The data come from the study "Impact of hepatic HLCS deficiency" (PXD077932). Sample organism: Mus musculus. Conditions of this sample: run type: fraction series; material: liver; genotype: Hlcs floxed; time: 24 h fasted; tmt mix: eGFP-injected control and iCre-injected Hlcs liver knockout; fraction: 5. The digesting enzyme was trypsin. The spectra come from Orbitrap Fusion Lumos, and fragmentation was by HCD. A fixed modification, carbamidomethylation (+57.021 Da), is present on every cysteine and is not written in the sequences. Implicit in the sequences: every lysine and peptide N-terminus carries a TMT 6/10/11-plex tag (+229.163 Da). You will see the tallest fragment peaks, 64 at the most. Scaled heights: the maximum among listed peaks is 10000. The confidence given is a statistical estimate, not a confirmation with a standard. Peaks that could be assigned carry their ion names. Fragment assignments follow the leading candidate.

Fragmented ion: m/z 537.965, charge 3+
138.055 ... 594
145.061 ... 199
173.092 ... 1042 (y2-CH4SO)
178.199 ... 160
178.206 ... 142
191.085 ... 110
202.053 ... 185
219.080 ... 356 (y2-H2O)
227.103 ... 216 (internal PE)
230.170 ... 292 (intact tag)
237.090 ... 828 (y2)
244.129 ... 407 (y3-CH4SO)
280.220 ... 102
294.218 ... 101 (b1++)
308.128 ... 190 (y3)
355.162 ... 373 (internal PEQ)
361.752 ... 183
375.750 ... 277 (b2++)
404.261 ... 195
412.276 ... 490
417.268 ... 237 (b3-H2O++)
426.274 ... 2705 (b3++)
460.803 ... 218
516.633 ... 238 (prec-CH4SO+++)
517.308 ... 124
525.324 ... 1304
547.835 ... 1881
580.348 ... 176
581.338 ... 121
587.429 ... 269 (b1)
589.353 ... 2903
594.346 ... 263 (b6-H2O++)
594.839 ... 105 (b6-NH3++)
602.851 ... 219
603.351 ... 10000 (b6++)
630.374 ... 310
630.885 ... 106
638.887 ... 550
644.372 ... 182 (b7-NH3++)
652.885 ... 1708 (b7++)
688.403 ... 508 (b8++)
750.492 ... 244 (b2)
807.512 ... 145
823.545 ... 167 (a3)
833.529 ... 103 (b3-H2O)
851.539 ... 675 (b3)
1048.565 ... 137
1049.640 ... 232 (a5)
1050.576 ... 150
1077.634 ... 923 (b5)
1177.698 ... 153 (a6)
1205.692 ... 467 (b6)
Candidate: KYTPEQVAM[+15.9949]A - confident
PTMs: oxidation on M9
Molecular formula: C66[13C]8H120N14[15N]2O21S
Calculated monoisotopic mass: 1610.8744 Da
Explained intensity: 68%
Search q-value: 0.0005
Organism: Mus musculus
Peptide ends: one end was not made by the enzyme